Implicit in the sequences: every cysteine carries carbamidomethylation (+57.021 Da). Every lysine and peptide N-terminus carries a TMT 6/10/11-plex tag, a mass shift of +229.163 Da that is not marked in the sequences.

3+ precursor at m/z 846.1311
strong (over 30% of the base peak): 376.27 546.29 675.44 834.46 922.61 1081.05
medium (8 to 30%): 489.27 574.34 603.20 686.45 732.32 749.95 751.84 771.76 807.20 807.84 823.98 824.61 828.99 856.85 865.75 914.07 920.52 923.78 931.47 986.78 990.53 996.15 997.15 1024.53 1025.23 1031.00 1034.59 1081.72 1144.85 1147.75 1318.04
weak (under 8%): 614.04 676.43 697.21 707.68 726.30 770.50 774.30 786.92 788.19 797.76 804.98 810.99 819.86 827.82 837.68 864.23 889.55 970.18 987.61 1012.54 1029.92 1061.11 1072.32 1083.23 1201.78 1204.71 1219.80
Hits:
1) MMDTVLNLGLNDTTIEGLK - 0.99
Modifications: only the fixed ones
Chemical formula: C104[13C]8H192N24[15N]2O35S2
Error: +0.8 ppm
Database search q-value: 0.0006
Organism: Paratrimastix pyriformis
Measured neutral mass: 2535.371 Da
Termini: one end was not made by the enzyme
Fragment ions:
  922.61 b15-18^2
  675.44 y4
  376.27 y1
  1081.05 b18^2
  546.29 y3
  1147.75 b8
  1024.53 b17^2
  824.61 b13^2
  996.15 b16^2
  489.27 y2
  920.52 b6
  865.75 y14^2
  1034.59 b7
  603.20 b9^2
  931.47 b15^2
  990.53 y7
  686.45 y11-18^2
  751.84 y12^2
  770.50 y5-18
  889.55 y6
  676.43 y4 13C
  1219.80 y9
  1204.71 b9

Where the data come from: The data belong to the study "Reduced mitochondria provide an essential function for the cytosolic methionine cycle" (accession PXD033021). Organism: Paratrimastix pyriformis. Enzymatic digestion was performed using trypsin. How were the spectra acquired? On Orbitrap Fusion, using CID. The fragment scans are low resolution (about ±0.5 m/z).